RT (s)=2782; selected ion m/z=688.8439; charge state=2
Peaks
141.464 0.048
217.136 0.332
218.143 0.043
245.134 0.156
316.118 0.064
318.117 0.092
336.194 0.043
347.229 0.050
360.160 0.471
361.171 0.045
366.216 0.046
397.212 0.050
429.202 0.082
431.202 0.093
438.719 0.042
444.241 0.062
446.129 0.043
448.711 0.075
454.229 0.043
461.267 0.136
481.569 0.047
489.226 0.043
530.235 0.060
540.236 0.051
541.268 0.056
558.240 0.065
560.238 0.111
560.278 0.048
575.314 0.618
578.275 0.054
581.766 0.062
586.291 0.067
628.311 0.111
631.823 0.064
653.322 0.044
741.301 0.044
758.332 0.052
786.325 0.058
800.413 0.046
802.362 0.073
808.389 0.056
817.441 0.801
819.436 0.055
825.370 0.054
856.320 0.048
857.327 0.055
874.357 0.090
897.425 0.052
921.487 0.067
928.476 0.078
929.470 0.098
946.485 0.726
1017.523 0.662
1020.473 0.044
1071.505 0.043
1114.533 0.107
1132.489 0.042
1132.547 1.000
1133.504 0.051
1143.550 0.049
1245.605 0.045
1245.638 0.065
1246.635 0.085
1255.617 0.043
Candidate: MLDAEEINNSIK, 0.50 or MIDAEEINNSIK, 0.50
Precursor neutral mass: 1375.673 Da
Assigned peaks (first sequence): y3 +SIK (347.229) | y4 +N (461.267) | y5 +N (575.314) | y7 +EI (817.441) | y8 +E (946.485) | y9 +A (1017.523) | y10 +D (1132.547) | y11 +L (1245.638) | b2 +ML (245.134) | b3 +D (360.160) | b4 +A (431.202) | b5 +E (560.238) | b7 +EI (802.362) | y4-NH3 (444.241) | y6-NH3 2+ (336.194) | y7-NH3 (800.413) | y8-H2O (928.476) | y8-NH3 (929.470) | y10-H2O (1114.533) | a2 (217.136) | y11 iso1 (1246.635)

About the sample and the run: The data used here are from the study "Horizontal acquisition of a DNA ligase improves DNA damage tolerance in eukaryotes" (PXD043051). In terms of species, the sample is from Adineta vaga. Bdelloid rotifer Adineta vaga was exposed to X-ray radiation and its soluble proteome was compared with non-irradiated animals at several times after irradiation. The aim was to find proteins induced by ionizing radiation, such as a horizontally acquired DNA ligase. Sample details: material: whole animal soluble protein extract. The enzyme used for digestion was trypsin. Analysis was carried out on timsTOF Pro.